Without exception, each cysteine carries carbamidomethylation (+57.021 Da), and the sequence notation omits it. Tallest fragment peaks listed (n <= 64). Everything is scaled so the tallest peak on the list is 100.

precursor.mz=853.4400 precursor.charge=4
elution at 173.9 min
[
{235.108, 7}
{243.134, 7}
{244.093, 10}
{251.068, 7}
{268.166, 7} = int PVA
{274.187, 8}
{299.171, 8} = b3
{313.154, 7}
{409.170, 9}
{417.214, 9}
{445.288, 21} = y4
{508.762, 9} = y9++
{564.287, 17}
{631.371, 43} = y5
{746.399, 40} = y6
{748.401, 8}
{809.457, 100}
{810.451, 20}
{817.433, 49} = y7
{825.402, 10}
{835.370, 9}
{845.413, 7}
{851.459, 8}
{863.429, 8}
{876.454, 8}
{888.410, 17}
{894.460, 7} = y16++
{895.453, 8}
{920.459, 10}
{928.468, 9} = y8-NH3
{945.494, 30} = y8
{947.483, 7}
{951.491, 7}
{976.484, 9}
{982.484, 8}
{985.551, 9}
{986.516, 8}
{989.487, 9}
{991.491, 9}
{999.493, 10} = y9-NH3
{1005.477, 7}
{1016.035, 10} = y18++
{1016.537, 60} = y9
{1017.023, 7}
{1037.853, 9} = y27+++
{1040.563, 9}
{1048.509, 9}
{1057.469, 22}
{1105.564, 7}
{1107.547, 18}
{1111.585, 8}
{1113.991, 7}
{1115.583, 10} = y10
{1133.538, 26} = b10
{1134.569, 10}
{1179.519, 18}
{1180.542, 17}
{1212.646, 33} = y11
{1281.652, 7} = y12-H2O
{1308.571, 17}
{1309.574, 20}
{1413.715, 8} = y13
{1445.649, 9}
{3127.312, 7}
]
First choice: GQLSDDEKFLFVDKNFINSPVAQADWAAKR picked at isotope +1
How sure: 0.90
Modifications: none | Molecular formula: C154H233N41O47 | Calculated monoisotopic mass: 3408.7103 Da | From protein: Myosin-11 (MYH11, P35749) | Protein's organism: Homo sapiens | Order not fixed by the main ion series: G1-L3, S4-L10, F11-V12, D13-K14, N15-I17, N18-S19, A27-R30

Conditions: Sample source (organism): Homo sapiens. The sample: material: colon mucosa biopsy (sigmoid); clinical group: ulcerative colitis (non-inflamed tissue); method: nanoLC C18, Q Exactive Plus, positive DDA, label-free. The enzyme used for digestion was trypsin. Fragmentation: HCD.